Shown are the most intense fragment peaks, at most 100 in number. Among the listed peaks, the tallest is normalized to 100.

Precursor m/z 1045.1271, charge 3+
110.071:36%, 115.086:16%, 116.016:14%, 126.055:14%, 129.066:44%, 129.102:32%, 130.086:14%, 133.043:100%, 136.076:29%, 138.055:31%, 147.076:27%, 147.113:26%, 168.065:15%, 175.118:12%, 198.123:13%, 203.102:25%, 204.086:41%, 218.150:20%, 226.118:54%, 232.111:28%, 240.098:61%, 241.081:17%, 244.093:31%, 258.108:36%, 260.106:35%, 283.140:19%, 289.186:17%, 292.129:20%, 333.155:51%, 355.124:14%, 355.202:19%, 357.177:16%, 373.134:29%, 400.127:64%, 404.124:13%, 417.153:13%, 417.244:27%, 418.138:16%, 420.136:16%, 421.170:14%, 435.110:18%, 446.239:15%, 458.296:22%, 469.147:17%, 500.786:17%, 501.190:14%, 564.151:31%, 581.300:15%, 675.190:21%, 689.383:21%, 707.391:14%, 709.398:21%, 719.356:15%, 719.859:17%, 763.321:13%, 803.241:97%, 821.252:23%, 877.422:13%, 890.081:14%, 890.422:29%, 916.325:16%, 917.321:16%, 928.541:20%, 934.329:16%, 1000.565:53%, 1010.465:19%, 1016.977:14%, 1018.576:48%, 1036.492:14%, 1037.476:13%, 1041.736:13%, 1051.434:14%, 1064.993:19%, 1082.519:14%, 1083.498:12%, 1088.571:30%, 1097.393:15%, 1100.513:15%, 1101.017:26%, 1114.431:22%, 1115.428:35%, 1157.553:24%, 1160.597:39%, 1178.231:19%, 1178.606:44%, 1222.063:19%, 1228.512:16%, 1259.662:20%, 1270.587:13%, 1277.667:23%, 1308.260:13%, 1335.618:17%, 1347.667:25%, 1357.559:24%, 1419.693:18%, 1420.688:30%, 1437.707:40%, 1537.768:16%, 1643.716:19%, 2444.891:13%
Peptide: EQC[Carbamidomethyl]C[Carbamidomethyl]NELYQEDQVC[Carbamidomethyl]VC[Carbamidomethyl]PTLK[Hex]QAAK (90%)
PTMs: carbamidomethylation on C3, carbamidomethylation on C4, carbamidomethylation on C14, carbamidomethylation on C16 and a hexose on K20 | Formula: C127H205N35O49S4 | Error: +2.8 ppm | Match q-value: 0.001 | Precursor neutral mass: 3132.359 Da
Assigned peaks:
- C(cam) immonium, 133.043
- b6-18, 803.241
- b3-18, 400.127
- b2-18, 240.098
- y8-18, 1000.565
- y8, 1018.576
- y9, 1178.606
- y11, 1437.707
- y9-18, 1160.597
- b2, 258.108
- y1-18, 129.102
- internal C[Carbamidomethyl]C[Carbamidomethyl]NE, 564.151
- y11-17, 1420.688
- Y immonium, 136.076
- internal QED, 373.134
- y4, 417.244
- y1, 147.113
- y17^2+ M+1, 1101.017
- y10, 1277.667
- b6, 821.252
- b5-17, 675.190
- y10-18, 1259.662
- y2, 218.150
- y16-17^2+, 1010.465
- y11-18, 1419.693
- internal C[Carbamidomethyl]C[Carbamidomethyl]N, 435.110
- y11^2+ M+1, 719.859
- b2-17, 241.081
- y3, 289.186
- y8-18^2+, 500.786
- internal NEL, 357.177
- b7, 934.329
- b3, 418.138
- internal C[Carbamidomethyl]VC[Carbamidomethyl], 420.136
- b7-18 M+1, 917.321
- b7-18, 916.325
- y11^2+, 719.356
- y17^2+, 1100.513
- b8, 1097.393
- internal QEDQ, 501.190
- y5, 707.391
- internal YQE, 421.170
- internal QED-18, 355.124
- y1-17, 130.086
- internal C[Carbamidomethyl]NE, 404.124

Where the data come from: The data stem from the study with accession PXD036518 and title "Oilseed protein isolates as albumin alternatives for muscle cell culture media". The peptides come from proteins digested with trypsin. The peptide ions were fragmented by HCD; the mass spectrometer was Orbitrap Exploris 480.